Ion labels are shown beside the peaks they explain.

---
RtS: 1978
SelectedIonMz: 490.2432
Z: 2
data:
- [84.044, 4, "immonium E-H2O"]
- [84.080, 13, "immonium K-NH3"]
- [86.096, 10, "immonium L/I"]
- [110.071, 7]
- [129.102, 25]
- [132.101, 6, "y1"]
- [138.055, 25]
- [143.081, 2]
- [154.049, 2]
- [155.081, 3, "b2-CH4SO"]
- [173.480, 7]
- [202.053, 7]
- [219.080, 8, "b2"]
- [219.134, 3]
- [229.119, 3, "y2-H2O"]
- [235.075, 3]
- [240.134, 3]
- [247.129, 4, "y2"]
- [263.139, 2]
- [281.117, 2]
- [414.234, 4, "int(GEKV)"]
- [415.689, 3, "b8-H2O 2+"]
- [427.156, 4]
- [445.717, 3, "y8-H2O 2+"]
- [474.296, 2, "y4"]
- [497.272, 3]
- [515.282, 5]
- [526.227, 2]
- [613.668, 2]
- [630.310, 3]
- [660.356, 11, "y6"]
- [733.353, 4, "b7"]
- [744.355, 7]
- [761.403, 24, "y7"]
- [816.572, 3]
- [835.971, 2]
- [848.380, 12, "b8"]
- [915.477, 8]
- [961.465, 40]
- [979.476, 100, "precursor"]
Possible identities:
1. AM(ox)TGEKVDL (prob. 99%)
Mods: oxidation on M2
Elemental formula: C40H70N10O16S
Calculated mass: 978.4692 Da
Error: +2.7 ppm
Bonds covered: 5 of 8
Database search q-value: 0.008
From protein: SWI/SNF-related matrix-associated actin-dependent regulator of chromatin subfamily A member 4 (SMARCA4, P51532)
Location: 948-956
Taxon: Homo sapiens
Neutral mass: 978.472 Da
Order taken from the database: A1-M2, G4-E5, K6-V7

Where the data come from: Biological source: Homo sapiens. Recorded for this sample: run type: fraction series; strain: SK-N-MC expressing HLA-A*02:01; material: cells; health: Ewing sarcoma; treatment: untreated; extract: HLA class I peptides (bb7.2 immunoprecipitation); fraction: 5. Peptides analyzed as is, no protease digest. Acquisition instrument: Orbitrap Fusion.